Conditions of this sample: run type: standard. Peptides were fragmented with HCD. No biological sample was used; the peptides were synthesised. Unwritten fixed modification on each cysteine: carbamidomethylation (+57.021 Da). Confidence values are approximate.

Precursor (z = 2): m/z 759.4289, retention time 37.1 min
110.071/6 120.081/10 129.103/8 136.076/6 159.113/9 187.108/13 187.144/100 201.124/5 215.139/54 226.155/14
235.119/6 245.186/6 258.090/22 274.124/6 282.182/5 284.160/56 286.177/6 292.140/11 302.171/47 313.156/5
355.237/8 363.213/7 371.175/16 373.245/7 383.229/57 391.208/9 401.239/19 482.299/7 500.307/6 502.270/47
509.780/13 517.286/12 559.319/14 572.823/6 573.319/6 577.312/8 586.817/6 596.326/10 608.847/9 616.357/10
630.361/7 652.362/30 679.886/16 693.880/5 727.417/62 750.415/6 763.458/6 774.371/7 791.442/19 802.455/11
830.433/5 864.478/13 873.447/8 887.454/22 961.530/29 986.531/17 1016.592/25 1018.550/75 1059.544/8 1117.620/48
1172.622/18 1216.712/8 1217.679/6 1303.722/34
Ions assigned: y2 245.186 | y4 502.270 | y5 630.361 | y6 727.417 | y7 864.478 | y8 961.530 | y9 1018.550 | y9 2+ 509.780 | y10 1117.620 | y10 2+ 559.319 | y11 2+ 608.847 | y12 1303.722 | y12 2+ 652.362 | b2 215.139 | b3 302.171 | b4 401.239 | b5 500.307 | b8 791.442 | b10 1016.592 | b13 2+ 693.880 | b3-H2O 284.160 | b4-H2O 383.229 | b5-H2O 482.299 | a2 187.144 | a4 373.245 | int SV-CO 159.113 | int SV 187.108 | int LS 201.124 | int PK 226.155 | int PH 235.119 | int PC 258.090 | int CI 274.124 | int SVV 286.177 | int GPH 292.140 | int HPK 363.213 | int PCI 371.175 | int VGPH 391.208 | int PKPCI 596.326 | imm(H) 110.071
Proposed peptides:
  TLSVVGPHPKPCIL, probability 99%
Mods: only the fixed ones | Elemental formula: C69H116N18O18S | Calculated monoisotopic mass: 1516.8436 Da | Precursor mass error: -0.2 ppm | Measured neutral mass: 1516.843 Da | Residues the ladder does not order: T1-L2, P11-C12